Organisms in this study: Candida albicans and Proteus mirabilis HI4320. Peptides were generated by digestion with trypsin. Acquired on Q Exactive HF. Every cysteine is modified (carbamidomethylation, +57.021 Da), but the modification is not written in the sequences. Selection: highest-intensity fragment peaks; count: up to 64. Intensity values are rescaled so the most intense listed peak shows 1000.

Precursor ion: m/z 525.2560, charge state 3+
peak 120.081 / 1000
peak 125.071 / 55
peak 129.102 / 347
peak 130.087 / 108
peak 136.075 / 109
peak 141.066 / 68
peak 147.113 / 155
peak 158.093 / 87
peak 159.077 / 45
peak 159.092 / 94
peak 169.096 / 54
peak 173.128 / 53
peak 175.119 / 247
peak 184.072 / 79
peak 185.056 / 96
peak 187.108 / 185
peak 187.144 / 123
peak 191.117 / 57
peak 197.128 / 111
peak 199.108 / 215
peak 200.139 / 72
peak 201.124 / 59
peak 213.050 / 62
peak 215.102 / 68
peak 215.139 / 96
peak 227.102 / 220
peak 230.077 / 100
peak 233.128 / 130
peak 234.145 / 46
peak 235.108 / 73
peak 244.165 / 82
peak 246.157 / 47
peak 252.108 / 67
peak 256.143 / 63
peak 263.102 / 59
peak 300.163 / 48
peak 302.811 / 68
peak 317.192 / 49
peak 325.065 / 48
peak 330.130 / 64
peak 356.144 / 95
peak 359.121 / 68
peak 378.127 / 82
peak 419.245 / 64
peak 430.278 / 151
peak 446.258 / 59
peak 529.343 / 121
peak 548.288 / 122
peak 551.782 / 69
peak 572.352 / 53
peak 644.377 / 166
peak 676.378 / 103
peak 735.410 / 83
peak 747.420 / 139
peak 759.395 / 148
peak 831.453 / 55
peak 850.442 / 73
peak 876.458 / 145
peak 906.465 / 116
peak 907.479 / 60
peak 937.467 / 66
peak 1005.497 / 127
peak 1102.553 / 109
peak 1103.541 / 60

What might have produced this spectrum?
NDEIPEEAKEIMR
Certainty: high

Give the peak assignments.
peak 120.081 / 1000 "?"
peak 125.071 / 55 "?"
peak 129.102 / 347 "?"
peak 130.087 / 108 "?"
peak 136.075 / 109 "?"
peak 141.066 / 68 "?"
peak 147.113 / 155 "?"
peak 158.093 / 87 "y1-NH3"
peak 159.077 / 45 "?"
peak 159.092 / 94 "?"
peak 169.096 / 54 "?"
peak 173.128 / 53 "?"
peak 175.119 / 247 "y1"
peak 184.072 / 79 "?"
peak 185.056 / 96 "?"
peak 187.108 / 185 "?"
peak 187.144 / 123 "?"
peak 191.117 / 57 "?"
peak 197.128 / 111 "?"
peak 199.108 / 215 "?"
peak 200.139 / 72 "?"
peak 201.124 / 59 "?"
peak 213.050 / 62 "b2-NH3"
peak 215.102 / 68 "?"
peak 215.139 / 96 "?"
peak 227.102 / 220 "?"
peak 230.077 / 100 "b2"
peak 233.128 / 130 "?"
peak 234.145 / 46 "?"
peak 235.108 / 73 "?"
peak 244.165 / 82 "?"
peak 246.157 / 47 "?"
peak 252.108 / 67 "?"
peak 256.143 / 63 "?"
peak 263.102 / 59 "?"
peak 300.163 / 48 "?"
peak 302.811 / 68 "?"
peak 317.192 / 49 "?"
peak 325.065 / 48 "?"
peak 330.130 / 64 "int EEA"
peak 356.144 / 95 "int PEE"
peak 359.121 / 68 "b3"
peak 378.127 / 82 "?"
peak 419.245 / 64 "y3"
peak 430.278 / 151 "?"
peak 446.258 / 59 "?"
peak 529.343 / 121 "?"
peak 548.288 / 122 "y4"
peak 551.782 / 69 "y9++"
peak 572.352 / 53 "?"
peak 644.377 / 166 "?"
peak 676.378 / 103 "y5"
peak 735.410 / 83 "?"
peak 747.420 / 139 "y6"
peak 759.395 / 148 "?"
peak 831.453 / 55 "?"
peak 850.442 / 73 "?"
peak 876.458 / 145 "y7"
peak 906.465 / 116 "?"
peak 907.479 / 60 "?"
peak 937.467 / 66 "?"
peak 1005.497 / 127 "y8"
peak 1102.553 / 109 "y9"
peak 1103.541 / 60 "?"
Probable second peptide in the scan: AAFDDVIAAR, 2+, precursor 524.77. Ions: 246.157: y2 | 317.192: y3 | 430.278: y4 | 529.343: y5 | 759.395: y7 | 906.465: y8